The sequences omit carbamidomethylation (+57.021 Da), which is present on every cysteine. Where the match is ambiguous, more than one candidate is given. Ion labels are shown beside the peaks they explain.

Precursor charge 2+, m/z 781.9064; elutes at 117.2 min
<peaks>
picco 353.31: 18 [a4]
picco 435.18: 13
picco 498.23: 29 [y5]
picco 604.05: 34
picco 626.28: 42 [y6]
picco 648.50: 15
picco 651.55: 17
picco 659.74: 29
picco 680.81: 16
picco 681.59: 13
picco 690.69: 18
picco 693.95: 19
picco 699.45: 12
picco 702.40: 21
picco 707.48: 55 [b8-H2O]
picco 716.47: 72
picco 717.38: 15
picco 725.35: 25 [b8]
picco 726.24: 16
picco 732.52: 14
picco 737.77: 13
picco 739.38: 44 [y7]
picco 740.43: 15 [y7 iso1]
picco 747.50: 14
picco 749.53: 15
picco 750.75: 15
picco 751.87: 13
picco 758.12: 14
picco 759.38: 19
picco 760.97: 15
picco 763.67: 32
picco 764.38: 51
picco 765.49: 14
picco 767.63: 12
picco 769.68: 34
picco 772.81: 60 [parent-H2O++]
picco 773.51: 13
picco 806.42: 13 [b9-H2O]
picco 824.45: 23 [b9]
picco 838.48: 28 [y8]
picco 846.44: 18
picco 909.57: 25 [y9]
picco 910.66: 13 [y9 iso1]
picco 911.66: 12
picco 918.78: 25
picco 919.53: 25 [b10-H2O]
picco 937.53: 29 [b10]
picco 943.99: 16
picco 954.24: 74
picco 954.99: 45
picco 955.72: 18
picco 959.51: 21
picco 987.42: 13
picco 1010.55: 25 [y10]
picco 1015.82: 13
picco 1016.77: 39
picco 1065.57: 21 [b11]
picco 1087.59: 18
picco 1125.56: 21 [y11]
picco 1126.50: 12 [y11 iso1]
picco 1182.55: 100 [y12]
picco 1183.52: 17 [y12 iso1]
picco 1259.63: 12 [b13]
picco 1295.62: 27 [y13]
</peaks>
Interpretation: GPLLGDTAVIQGDTAL with a sodium ion in place of a proton (+21.982 Da) (unlocalised) (90%)
Protein match: Putative hydrolase DDAH2 (DDAH2, O95865)
Location: 72-87

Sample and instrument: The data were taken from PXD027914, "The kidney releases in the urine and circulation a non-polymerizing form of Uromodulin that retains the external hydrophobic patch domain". Sampled organism(s): Homo sapiens. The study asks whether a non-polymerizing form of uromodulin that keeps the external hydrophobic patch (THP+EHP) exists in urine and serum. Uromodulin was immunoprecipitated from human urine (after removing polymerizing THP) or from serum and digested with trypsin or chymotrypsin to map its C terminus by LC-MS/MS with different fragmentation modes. The sample: method: Orbitrap Fusion Lumos, chymotrypsin digest, CID. The proteins were cleaved with chymotrypsin. Fragmentation method: CID. Low-resolution MS/MS; allow 0.5 m/z on fragment masses.